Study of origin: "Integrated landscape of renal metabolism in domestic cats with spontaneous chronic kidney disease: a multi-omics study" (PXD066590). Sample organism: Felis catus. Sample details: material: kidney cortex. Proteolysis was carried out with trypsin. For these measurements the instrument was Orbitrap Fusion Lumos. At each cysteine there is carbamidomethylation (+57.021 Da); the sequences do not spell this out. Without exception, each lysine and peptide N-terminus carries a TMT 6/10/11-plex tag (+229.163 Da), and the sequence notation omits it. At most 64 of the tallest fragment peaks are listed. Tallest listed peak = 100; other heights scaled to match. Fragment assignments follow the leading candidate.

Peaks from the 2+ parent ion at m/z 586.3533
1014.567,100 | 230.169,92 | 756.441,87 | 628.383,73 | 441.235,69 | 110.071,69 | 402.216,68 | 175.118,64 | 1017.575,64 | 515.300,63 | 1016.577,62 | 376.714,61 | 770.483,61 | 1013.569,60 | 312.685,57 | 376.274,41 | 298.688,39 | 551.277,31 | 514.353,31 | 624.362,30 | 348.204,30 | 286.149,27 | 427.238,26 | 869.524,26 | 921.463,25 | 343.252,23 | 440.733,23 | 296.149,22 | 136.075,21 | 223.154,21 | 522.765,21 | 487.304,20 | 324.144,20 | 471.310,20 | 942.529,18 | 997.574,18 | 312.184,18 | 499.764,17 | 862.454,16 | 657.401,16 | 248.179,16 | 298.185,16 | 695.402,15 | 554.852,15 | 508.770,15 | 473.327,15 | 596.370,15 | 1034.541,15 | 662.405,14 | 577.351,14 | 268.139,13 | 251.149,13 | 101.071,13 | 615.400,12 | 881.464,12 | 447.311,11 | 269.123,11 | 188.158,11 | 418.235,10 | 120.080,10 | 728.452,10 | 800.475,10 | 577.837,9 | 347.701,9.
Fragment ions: 175.118 y1 +R; 657.401 y5; 770.483 y6 +I; 402.216 b2 +GD; 515.300 b3 +I; 628.383 b4 +I; 756.441 b5 +Q; 869.524 b6 +L; 997.574 b7 +Q; 286.149 y2-NH3; 487.304 a3; 577.837 prec-NH3 2+; 101.071 immonium Q; 230.169 tag ion
Possible identities:
#1 GDIIQLQR, 0.99
PTMs: only the fixed ones; Molecular formula: C48[13C]4H91N14[15N]O15; Precursor error: -0.3 ppm; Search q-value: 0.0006; Species: Felis catus; Measured neutral mass: 1170.692 Da; Order not shown by the fragments: G1-D2